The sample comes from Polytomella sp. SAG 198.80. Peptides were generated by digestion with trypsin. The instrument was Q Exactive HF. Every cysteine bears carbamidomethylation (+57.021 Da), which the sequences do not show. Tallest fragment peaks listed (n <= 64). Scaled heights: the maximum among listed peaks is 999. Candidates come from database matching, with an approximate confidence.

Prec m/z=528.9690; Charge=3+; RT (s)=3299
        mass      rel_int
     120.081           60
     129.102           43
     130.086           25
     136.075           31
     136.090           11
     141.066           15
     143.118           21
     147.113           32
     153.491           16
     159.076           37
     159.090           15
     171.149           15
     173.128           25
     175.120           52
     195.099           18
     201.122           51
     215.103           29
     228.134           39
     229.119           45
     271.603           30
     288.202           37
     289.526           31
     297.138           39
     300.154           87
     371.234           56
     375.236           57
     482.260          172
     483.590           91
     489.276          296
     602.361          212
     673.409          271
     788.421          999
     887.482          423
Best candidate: LDAVVTVVDALNISR [0.98]
Bonds covered: 9 of 14
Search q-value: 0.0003
Labelled peaks: 175.120 y1, 375.236 y3, 489.276 y4, 602.361 y5, 673.409 y6, 788.421 y7, 887.482 y8, 229.119 b2, 300.154 b3, 201.122 a2, 215.103 internal VD, 228.134 internal LN